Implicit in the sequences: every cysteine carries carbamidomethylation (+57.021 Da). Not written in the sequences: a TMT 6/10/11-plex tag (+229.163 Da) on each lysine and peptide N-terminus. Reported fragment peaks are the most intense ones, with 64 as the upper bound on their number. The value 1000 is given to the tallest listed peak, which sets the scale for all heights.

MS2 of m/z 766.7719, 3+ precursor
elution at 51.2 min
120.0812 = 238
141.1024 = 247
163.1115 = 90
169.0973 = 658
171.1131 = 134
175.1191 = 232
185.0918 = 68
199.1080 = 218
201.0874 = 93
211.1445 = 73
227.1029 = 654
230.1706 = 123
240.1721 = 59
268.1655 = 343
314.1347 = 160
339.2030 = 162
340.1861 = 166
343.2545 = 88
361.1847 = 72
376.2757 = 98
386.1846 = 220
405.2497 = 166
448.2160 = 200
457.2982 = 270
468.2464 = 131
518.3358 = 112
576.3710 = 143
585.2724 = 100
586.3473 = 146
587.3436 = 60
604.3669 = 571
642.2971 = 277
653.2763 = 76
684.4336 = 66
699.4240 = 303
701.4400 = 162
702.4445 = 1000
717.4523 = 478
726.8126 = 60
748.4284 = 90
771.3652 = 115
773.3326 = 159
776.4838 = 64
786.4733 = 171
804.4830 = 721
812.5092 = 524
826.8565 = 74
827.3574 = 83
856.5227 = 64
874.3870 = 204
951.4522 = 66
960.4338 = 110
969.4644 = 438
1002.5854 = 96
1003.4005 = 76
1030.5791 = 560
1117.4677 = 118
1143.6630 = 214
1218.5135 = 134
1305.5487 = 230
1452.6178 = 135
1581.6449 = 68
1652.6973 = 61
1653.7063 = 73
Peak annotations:
- y1 +R, 175.12
- y7, 771.37
- y7²⁺, 386.18
- y9 +PT, 969.46
- b4, 699.42
- b5 +L, 812.51
- y9-H2O, 951.45
- intact tag, 230.17
What it could be:
  DLQILPPPLIPTPPSDEAR, fairly high, 90%
Mods: only the fixed ones; Elemental formula: C102[13C]4H173N24[15N]O31; Theoretical neutral mass: 2297.2834 Da; Observed mass: 2297.294 Da; Order not fixed by the main ion series: D1-I4, P6-I10, P11-T12, P13-A18
Probably mixed in: LNFLSPELPAVAEFSTNETMGHSADR, 4+, precursor 766.39. Ions: y3 361.18, y4 448.22, b2 457.30, y5 585.27, b3 604.37, y6 642.30, b4 717.45, y7 773.33, b5 804.48, y8 874.39, b7 1030.58, y10 1117.47, b8 1143.66, y11 1218.51, y12 1305.55, y13 1452.62, y15 1652.70

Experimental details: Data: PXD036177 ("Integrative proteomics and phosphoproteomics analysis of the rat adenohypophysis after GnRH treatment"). Biological source: Rattus norvegicus. Sample conditions: material: adenohypophysis; multiplexed conditions: negative control and GnRH (gonadorelin) treated. The digest was prepared with trypsin. Peptides were fragmented with HCD and the spectra were recorded on Q Exactive HF.